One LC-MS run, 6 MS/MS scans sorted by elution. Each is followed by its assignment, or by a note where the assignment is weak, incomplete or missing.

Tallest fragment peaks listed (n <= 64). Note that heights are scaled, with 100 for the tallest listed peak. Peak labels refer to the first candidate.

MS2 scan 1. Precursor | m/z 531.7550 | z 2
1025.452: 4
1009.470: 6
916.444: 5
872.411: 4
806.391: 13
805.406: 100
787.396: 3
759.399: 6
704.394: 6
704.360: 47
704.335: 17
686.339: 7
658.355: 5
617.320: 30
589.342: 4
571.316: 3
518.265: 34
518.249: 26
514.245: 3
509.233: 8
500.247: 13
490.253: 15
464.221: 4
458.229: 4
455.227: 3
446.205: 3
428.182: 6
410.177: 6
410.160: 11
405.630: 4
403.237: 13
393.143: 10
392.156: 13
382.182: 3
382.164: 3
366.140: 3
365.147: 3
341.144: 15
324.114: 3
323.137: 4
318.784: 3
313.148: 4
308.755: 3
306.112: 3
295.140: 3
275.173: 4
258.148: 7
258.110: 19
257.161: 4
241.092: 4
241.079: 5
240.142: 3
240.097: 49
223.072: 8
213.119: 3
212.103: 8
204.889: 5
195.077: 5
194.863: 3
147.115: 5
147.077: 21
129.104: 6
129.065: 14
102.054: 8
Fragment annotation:
147.115: y1 +K
275.173: y2 +Q
403.237: y4 +GA
518.265: y5 +S(fo)
617.320: y6 +V
704.360: y7 +S
805.406: y8 +T
258.110: b2 +EQ
129.104: y1-H2O
257.161: y2-H2O
258.148: y2-NH3
500.247: y5-H2O
686.339: y7-H2O
787.396: y8-H2O
916.444: y9-NH3
458.229: y9-H2O^2
240.097: b2-H2O
241.079: b2-NH3
341.144: b3-H2O
428.182: b4-H2O
102.054: a1
Interpretation: EQTSVS(fo)GAQK
Assignment confidence: high, 90%

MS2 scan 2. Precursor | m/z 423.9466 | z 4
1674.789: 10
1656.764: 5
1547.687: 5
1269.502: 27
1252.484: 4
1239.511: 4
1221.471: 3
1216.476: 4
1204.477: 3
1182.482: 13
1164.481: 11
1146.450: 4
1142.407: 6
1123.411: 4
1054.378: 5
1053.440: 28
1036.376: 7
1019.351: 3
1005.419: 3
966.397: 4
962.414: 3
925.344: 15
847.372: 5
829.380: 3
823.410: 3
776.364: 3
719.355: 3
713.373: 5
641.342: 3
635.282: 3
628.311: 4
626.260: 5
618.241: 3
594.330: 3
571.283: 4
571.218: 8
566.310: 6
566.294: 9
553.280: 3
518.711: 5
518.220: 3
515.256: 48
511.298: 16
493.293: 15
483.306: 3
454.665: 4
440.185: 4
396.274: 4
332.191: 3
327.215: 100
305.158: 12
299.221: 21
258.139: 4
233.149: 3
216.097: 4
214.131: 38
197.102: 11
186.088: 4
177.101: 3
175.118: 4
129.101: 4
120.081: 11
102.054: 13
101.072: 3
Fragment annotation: no assignments
Interpretation: unidentified

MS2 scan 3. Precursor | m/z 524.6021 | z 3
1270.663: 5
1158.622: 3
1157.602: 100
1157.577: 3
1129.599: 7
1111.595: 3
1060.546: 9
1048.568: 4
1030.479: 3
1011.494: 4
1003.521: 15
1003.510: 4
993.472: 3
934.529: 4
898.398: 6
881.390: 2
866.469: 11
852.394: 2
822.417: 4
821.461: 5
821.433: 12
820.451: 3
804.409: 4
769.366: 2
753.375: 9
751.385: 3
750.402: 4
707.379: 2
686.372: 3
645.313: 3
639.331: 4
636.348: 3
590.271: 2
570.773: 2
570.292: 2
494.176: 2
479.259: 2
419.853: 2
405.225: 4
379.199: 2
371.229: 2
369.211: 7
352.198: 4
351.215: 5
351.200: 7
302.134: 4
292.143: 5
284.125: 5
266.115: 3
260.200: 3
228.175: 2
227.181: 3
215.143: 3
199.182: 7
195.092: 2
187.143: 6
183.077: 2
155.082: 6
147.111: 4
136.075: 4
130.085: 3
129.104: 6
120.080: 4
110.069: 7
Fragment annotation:
147.111: y1 +K
260.200: y2 +I
639.331: y5 +SYT(fo)
753.375: y6 +N
866.469: y7 +L
1003.521: y8 +H
1060.546: y9 +G
1157.602: y10 +P
1270.663: y11 +I
686.372: y12^2 +T
302.134: b3 +EAT
130.085: y1-NH3
371.229: y3-H2O
570.292: y10-H2O^2
183.077: b2-H2O
284.125: b3-H2O
155.082: int. PG
292.143: int. PGH
369.211: int. TIPG
405.225: int. IPGH
110.069: imm H
136.075: imm Y
Interpretation: EATIPGHLNSYT(fo)IK
Assignment confidence: low, 55%
Lower-ranked matches: EATIPGHLNS(fo)YTIK, very low, 35%
Same sequence; the site is what is uncertain.

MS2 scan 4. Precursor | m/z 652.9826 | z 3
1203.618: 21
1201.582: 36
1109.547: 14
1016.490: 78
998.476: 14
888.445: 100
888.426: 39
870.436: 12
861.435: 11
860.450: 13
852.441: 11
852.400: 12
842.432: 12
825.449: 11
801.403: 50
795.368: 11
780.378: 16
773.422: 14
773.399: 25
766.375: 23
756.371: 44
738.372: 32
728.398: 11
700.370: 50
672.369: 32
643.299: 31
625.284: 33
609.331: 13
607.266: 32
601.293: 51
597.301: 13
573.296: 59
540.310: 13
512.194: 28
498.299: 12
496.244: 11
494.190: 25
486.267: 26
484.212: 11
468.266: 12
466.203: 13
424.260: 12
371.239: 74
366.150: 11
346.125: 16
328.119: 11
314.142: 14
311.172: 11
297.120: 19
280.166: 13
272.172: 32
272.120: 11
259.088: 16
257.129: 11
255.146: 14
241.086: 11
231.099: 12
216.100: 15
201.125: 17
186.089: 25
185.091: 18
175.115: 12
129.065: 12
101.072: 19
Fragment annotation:
272.172: y2 +PR
371.239: y3 +V
486.267: y4 +D
573.296: y5 +S
672.369: y6 +V
773.422: y7 +T
888.445: y8 +S(fo)
1016.490: y9 +Q
1201.582: y11 +GQ
601.293: y11^2
259.088: b2 +EE
346.125: b3 +S
643.299: b6 +PSL
756.371: b7 +I
255.146: y2-NH3
468.266: y4-H2O
870.436: y8-H2O
998.476: y9-H2O
241.086: b2-H2O
328.119: b3-H2O
512.194: b5-H2O
625.284: b6-H2O
738.372: b7-H2O
231.099: a2
185.091: int. SP
186.089: int. GQ
201.125: int. SL
101.072: imm Q
Interpretation: EESPSLIGQQS(fo)TVSDVPR
Assignment confidence: very low, 35%
Lower-ranked matches: EESPSLIGQQST(fo)VSDVPR, very low, 30%; EESPSLIGQQSTVS(fo)DVPR, very low, 25%
Same sequence; the site is what is uncertain.

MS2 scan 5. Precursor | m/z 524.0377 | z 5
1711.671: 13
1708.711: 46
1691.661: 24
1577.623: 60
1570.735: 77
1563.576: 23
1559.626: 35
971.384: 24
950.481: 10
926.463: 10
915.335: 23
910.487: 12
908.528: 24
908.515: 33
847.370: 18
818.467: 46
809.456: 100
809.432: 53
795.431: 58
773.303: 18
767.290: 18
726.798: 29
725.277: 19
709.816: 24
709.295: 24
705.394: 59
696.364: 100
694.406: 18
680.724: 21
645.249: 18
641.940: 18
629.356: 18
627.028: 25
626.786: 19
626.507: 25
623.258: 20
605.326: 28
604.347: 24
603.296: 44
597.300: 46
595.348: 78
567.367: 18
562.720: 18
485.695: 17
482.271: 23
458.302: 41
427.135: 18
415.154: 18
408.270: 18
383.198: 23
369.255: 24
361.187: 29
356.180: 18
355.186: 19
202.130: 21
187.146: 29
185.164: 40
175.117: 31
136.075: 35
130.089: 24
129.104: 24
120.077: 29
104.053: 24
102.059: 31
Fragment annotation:
623.258: y10^2
709.295: y12^2 +TA
1577.623: y13 +C(cam)
1708.711: y14 +M
369.255: b3 +LVR
595.348: b5 +PE
694.406: b6 +V
809.456: b7 +D
908.515: b8 +V
130.089: y1-NH3
1559.626: y13-H2O
1691.661: y14-NH3
185.164: a2
383.198: int. RPE
482.271: int. VRPE
104.053: imm M
120.077: imm F
Interpretation: LVRPEVDVMC(cam)TAFHDNEGTFLK + a calcium ion in place of two protons (+37.947 Da) (site open)
Assignment confidence: low, 40%

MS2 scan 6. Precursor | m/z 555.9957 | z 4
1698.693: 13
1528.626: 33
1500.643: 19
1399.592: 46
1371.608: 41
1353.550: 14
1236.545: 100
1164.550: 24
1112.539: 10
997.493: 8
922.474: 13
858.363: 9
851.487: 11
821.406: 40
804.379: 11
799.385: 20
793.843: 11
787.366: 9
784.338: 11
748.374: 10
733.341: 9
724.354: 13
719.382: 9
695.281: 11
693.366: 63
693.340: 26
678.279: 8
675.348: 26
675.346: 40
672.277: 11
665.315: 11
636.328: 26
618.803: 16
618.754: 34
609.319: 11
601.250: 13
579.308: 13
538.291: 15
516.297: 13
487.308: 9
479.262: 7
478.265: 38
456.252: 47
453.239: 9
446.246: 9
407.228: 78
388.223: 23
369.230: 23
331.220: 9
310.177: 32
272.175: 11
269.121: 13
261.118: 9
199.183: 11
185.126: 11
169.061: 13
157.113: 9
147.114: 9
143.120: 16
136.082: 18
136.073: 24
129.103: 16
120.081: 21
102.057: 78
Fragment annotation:
147.114: y1 +K
310.177: y2 +Y
407.228: y3 +P
478.265: y4 +A
579.308: y5 +T
636.328: y6 +G
693.366: y7 +G
1236.545: b12
1399.592: b13 +Y
1528.626: b14 +E
129.103: y1-H2O
675.346: y7-H2O
804.379: y8-H2O
169.061: b2-NH3
1500.643: a14
136.073: imm Y
Interpretation: GQGVLIGNWTGDYEGGTAPYK and a calcium ion in place of two protons (+37.947 Da), position not fixed by the fragments
Assignment confidence: low, 40%

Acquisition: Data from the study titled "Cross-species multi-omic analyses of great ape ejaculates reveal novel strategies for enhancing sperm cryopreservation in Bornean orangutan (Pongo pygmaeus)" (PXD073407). Species listed for the study: Pan troglodytes and Pongo pygmaeus. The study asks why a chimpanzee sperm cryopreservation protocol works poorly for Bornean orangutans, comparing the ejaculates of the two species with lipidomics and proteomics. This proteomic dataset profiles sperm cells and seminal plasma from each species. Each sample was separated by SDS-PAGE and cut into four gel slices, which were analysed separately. Sample details: material: seminal plasma. The protease used was trypsin. Data were collected on Orbitrap Fusion.